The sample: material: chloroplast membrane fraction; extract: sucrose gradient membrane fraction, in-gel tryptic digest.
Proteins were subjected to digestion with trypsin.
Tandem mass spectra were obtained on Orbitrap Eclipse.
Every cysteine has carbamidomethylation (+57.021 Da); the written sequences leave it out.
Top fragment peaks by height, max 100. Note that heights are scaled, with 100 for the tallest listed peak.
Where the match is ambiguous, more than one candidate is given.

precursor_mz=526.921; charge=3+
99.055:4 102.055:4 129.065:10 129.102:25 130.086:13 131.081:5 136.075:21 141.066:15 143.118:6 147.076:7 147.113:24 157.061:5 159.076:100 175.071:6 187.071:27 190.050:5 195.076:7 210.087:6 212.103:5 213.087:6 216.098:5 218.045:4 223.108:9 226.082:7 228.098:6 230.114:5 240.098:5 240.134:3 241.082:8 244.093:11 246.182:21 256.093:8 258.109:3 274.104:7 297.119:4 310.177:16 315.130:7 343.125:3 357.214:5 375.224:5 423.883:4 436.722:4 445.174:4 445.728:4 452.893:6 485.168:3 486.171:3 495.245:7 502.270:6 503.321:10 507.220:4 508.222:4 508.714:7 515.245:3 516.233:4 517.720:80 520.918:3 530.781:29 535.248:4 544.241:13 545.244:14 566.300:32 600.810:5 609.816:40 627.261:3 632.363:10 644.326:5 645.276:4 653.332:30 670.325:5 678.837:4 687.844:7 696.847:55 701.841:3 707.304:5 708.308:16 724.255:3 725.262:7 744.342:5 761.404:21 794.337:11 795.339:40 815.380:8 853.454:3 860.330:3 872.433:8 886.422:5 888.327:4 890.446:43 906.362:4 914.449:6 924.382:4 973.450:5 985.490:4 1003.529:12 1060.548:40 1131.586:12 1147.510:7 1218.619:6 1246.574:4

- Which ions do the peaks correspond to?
  102.055: E immonium
129.065: int AG
129.102: y1-18
130.086: y1-17
147.076: int SS-28
147.113: y1
157.061: int SS-18
159.076: a2
175.071: int SS
187.071: b2
216.098: int SAG
246.182: y2
256.093: b3-18
274.104: b3
343.125: b4-18
357.214: y3-18
375.224: y3
436.722: y7-18^2
445.728: y7^2
502.270: y8^2
503.321: y4
516.233: int EEEK
520.918: p-18^3
530.781: y9^2
566.300: y10^2
600.810: y11-18^2
609.816: y11^2
632.363: y5
644.326: y12-18^2
653.332: y12^2
687.844: y13-18^2
696.847: y13^2
708.308: b14-17^2
761.404: y6
872.433: y7-18
890.446: y7
1003.529: y8
1060.548: y9
1131.586: y10
1218.619: y11

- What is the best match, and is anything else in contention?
  DASSSAGLEEEKEVK
Confidence in the match: firm

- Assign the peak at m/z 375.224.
  That's y3 at m/z 375.224, in other words the last 3 residues (EVK), charge 1+.

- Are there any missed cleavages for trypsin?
  1: after K12.

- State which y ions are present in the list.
  y1, y2, y3, y4, y5, y6, y7, y8, y9, y10, y11, y12 and y13.